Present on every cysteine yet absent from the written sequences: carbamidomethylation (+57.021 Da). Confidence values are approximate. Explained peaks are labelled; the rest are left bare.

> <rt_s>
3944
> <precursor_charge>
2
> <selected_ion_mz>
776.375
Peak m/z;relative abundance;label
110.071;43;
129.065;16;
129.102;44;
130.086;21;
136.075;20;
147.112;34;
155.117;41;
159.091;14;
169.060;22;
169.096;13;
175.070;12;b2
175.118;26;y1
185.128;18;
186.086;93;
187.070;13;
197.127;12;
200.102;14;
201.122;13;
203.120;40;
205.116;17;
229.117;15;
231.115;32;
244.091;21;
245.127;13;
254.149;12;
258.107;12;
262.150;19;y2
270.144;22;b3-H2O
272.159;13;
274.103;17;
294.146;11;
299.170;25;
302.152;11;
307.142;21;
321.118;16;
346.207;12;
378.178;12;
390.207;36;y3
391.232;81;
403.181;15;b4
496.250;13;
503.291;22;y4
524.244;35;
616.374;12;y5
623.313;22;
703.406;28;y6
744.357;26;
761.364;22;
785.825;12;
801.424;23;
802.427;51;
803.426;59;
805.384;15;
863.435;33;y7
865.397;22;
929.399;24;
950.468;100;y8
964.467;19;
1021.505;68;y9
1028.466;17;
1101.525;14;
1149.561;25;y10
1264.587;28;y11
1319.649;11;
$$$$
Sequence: SSLDQASCSLIQSR
Confidence: very high
Could also be: none
PTMs: only the fixed ones | Chemical formula: C61H106N20O25S | Theoretical neutral mass: 1550.7359 Da | Cleavages seen: 12 of 13 | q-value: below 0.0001 | Protein match: Integrator complex subunit 1 (INTS1, A0A671U014) | Protein positions: 1754-1767 | Measured neutral mass: 1550.735 Da | Residues whose order the peaks leave open: none

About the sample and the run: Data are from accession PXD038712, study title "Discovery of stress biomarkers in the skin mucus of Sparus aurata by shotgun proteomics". Sample source (organism): Sparus aurata. Experimental condition: material: skin mucus; treatment: hypoxia. Proteins were proteolysed with trypsin. The mass spectrometer used for acquisition was Q Exactive.